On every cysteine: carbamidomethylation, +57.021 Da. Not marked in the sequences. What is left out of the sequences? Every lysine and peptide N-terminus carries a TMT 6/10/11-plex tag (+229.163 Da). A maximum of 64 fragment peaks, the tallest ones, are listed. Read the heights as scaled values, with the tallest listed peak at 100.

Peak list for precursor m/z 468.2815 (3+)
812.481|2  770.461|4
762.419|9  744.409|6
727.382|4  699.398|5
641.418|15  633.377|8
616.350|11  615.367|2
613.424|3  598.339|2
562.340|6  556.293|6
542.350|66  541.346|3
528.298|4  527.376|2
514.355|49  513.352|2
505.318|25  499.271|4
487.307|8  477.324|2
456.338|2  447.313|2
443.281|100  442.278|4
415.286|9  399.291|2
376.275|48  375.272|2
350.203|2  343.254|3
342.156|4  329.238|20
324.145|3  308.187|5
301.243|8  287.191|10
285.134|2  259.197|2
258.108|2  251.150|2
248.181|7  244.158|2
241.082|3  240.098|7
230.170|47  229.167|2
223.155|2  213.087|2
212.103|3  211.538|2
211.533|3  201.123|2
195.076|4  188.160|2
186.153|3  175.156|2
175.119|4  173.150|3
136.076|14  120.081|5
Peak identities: 376.275 -> y1 +K; 505.318 -> y2 +E; 633.377 -> y3 +Q; 762.419 -> y4 +E; 329.238 -> b1 +V; 443.281 -> b2 +N; 542.350 -> b3 +V; 641.418 -> b4 +V; 770.461 -> b5 +E; 487.307 -> y2-H2O; 244.158 -> y2-H2O++; 615.367 -> y3-H2O; 616.350 -> y3-NH3; 308.187 -> y3-H2O++; 744.409 -> y4-H2O; 301.243 -> a1; 415.286 -> a2; 514.355 -> a3; 613.424 -> a4; 240.098 -> internal-EQ-H2O; 258.108 -> internal-EQ; 230.170 -> whole tag
Likeliest peptide: VNVVEQEK
Match confidence: 0.99
Alternatives: nothing close
Mods: only the fixed ones | Calculated mass: 1401.8233 Da | Error: -0.5 ppm | Intensity explained: 76% | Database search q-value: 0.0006 | Order taken from the database: none

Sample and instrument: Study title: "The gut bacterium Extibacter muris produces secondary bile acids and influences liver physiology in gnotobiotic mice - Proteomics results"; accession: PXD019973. The sample was prepared from Mus musculus. Sample conditions: material: liver. Digestion protease: trypsin. Data were collected on Q Exactive HF.